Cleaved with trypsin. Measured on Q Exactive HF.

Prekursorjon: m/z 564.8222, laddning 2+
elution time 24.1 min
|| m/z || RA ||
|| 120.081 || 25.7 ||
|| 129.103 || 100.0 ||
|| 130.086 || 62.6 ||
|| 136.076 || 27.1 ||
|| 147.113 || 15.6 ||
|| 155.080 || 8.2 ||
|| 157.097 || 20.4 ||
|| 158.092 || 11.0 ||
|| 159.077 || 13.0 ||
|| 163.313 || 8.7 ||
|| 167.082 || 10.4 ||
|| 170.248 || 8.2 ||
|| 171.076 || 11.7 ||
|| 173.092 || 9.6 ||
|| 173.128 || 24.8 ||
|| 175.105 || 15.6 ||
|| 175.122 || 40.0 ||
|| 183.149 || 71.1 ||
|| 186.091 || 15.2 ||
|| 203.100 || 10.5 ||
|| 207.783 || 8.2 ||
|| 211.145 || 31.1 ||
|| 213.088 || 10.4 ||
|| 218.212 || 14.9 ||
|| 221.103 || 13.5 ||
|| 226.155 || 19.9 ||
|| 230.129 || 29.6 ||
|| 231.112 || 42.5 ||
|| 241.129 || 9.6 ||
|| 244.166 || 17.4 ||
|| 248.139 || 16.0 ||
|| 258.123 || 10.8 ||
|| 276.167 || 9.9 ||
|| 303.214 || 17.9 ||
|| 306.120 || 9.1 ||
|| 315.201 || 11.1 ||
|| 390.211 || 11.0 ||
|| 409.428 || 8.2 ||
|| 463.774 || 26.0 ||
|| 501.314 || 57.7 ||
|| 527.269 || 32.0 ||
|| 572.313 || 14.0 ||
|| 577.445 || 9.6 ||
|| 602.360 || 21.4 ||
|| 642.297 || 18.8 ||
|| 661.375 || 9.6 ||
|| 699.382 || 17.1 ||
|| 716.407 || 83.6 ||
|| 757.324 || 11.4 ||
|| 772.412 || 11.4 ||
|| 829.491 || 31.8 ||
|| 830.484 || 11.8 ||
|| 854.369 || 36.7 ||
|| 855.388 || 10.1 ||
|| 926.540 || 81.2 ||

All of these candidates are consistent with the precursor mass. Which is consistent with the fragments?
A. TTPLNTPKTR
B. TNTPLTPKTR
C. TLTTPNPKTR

Best fit: A
Matched ions (b and y): 9 for A, 4 for B and 3 for C.

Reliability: 99%
Marked peaks: 175.122 is y1; 276.167 is y2; 501.314 is y4; 602.360 is y5; 716.407 is y6; 829.491 is y7; 926.540 is y8; 463.774 is y8++; 203.100 is b2; 158.092 is y1-NH3; 699.382 is y6-NH3; 175.105 is a2